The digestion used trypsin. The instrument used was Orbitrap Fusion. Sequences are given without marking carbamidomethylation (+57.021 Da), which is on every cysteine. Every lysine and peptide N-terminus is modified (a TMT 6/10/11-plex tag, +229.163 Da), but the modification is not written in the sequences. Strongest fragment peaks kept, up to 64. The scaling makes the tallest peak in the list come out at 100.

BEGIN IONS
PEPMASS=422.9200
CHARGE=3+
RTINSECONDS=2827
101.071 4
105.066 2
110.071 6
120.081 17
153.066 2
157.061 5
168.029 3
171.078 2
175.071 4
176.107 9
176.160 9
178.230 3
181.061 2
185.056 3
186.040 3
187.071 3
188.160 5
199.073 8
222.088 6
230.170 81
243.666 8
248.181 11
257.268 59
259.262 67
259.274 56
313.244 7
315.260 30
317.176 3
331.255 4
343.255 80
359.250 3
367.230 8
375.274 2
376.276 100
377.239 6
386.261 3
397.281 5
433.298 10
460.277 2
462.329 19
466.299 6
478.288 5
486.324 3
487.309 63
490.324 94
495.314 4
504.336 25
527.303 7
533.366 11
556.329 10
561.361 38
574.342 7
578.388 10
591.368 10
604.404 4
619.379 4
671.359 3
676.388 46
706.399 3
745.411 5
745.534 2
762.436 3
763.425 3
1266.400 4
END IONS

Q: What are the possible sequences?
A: {"LFAN[Deamidated]SQK": "confident"}

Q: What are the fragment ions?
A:
- imm(Q), 101.071
- imm(F), 120.081
- int(AN[Deamidated]), 187.071
- tag ion, 230.170
- a1, 315.260
- b1, 343.255
- y1-17, 359.250
- y1, 376.276
- a2, 462.329
- y2-18, 486.324
- y2-17, 487.309
- b2, 490.324
- y2, 504.336
- a3, 533.366
- b3, 561.361
- y3-17, 574.342
- y3, 591.368
- b4, 676.388
- y4, 706.399
- b5-18, 745.411
- b5, 763.425

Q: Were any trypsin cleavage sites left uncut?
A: The peptide contains none.